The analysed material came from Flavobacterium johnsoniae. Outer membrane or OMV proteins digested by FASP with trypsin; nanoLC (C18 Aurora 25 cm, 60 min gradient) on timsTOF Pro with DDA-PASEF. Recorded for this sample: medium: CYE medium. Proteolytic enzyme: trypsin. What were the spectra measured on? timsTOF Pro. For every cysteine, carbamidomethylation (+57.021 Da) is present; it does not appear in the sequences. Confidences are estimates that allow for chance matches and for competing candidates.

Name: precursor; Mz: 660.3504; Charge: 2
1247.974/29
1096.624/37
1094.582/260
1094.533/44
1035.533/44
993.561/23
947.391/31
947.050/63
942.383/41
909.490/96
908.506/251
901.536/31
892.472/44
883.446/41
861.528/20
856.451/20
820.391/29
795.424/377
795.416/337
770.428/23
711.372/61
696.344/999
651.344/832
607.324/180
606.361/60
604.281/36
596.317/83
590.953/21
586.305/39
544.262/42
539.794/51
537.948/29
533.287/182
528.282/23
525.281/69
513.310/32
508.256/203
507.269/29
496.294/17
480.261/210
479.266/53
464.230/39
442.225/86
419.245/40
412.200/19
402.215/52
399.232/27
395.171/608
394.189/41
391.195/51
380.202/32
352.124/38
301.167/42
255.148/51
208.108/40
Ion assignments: y3 = 419.245, y4 = 533.287, y5 = 696.344, y6 = 795.416, y7 = 908.506, y8 = 1094.582, y9++ = 596.317, b3 = 412.200, b4 = 525.281, y3-NH3 = 402.215, b2-H2O = 208.108, b3-H2O = 394.189, b3-NH3 = 395.171, b4-H2O = 507.269, b4-NH3 = 508.256, b5-NH3 = 607.324, b7-H2O = 883.446, precursor-H2O++ = 651.344, internal YNL = 391.195, internal PWLV = 496.294
ID: QPWLVYNLMR
Match probability: 99%
Calculated mass: 1318.6856 Da; Cleavages seen: 7 of 9; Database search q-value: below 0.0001; Stretches of unproven order: L8-R10